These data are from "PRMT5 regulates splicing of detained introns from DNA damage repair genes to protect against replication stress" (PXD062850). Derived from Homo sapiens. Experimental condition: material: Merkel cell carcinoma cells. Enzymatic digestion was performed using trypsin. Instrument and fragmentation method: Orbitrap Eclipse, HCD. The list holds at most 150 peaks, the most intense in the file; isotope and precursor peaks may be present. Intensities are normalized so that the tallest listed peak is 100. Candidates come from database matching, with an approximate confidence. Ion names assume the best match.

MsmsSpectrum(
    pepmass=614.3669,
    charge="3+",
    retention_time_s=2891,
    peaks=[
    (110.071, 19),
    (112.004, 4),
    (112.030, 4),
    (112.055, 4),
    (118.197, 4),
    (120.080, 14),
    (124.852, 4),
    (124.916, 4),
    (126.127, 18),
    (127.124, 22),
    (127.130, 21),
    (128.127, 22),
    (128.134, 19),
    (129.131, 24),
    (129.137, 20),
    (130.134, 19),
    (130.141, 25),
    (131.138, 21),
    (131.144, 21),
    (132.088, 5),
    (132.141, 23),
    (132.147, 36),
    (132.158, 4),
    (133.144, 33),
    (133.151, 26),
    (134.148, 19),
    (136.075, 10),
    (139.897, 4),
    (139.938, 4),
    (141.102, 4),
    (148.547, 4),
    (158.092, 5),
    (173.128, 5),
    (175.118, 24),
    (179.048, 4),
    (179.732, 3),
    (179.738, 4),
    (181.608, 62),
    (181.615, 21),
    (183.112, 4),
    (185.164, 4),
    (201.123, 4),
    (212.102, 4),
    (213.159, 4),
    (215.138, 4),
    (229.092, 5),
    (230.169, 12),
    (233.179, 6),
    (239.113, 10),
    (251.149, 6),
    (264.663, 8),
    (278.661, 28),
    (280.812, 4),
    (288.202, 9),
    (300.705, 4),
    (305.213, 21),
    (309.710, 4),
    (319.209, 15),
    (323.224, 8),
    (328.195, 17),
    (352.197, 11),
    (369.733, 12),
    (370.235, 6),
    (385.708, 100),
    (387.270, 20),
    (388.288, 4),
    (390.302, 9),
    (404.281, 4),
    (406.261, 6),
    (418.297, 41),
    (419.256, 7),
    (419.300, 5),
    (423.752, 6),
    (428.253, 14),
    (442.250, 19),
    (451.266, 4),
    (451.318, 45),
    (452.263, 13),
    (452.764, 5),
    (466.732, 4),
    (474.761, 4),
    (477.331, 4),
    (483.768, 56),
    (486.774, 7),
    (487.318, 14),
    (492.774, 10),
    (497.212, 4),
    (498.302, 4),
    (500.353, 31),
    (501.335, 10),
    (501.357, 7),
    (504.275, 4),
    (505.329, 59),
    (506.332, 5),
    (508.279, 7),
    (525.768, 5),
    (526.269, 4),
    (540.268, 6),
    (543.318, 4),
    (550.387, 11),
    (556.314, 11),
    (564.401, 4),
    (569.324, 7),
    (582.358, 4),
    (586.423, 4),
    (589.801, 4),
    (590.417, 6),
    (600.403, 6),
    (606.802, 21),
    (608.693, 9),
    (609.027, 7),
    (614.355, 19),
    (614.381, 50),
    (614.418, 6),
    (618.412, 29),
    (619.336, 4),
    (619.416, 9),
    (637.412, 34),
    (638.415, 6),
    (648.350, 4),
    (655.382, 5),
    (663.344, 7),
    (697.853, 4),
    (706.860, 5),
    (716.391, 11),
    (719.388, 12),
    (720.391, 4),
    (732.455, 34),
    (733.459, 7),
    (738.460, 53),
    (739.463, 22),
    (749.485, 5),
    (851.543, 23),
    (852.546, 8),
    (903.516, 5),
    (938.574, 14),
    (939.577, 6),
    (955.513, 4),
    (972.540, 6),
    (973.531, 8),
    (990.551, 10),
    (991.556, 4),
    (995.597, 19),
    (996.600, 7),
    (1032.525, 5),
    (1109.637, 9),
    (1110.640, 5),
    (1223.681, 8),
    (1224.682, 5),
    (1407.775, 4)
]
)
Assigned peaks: 175.12 y1 | 288.20 y2 | 387.27 y3 | 500.35 y4 | 637.41 y5 | 319.21 y5 2+ | 738.46 y6 | 369.73 y6 2+ | 851.54 y7 | 938.57 y8 | 995.60 y9 | 498.30 y9 2+ | 1109.64 y10 | 1223.68 y11 | 418.30 b1 | 505.33 b2 | 618.41 b3 | 732.46 b4 | 903.52 b6 | 990.55 b7 | 158.09 y1-NH3 | 487.32 b2-H2O | 600.40 b3-H2O | 972.54 b7-H2O | 973.53 b7-NH3 | 390.30 a1 | 477.33 a2 | 590.42 a3 | 608.69 precursor-NH3 3+ | 173.13 int. SL-CO | 183.11 int. SL-H2O | 185.16 int. LV-CO | 201.12 int. SL | 213.16 int. LV | 215.14 int. IT | 229.09 int. NN | 239.11 int. TH | 251.15 int. HL | 352.20 int. ITH | 451.27 int. THLV | 110.07 imm(H) | 305.21 tag ion | 126.13 tag reporter | 127.12 tag reporter | 127.13 tag reporter | 128.13 tag reporter | 128.13 tag reporter | 129.13 tag reporter | 129.14 tag reporter | 130.13 tag reporter | 130.14 tag reporter | 131.14 tag reporter | 131.14 tag reporter | 132.14 tag reporter | 132.15 tag reporter | 133.14 tag reporter | 133.15 tag reporter | 134.15 tag reporter | 370.24 y6 2+ isotope | 419.30 b1 isotope | 501.36 y4 isotope | 506.33 b2 isotope | 609.03 precursor-NH3 3+ isotope | 619.42 b3 isotope | 638.42 y5 isotope | 733.46 b4 isotope | 739.46 y6 isotope | 852.55 y7 isotope | 939.58 y8 isotope | 991.56 b7 isotope | 996.60 y9 isotope | 1110.64 y10 isotope | 1224.68 y11 isotope
Leading candidate: (+304.21)-LSLNNGSITHLVIR
Match confidence: 0.99
Lower-ranked matches: none
Mods: a TMTpro tag on the N-terminus
Error: -3.6 ppm
Matched intensity: 57%
Backbone bonds with an ion: 13 of 13
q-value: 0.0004
Source protein: Serine/threonine-protein phosphatase PGAM5, mitochondrial (PGAM5, Q96HS1)
Neutral mass: 1840.079 Da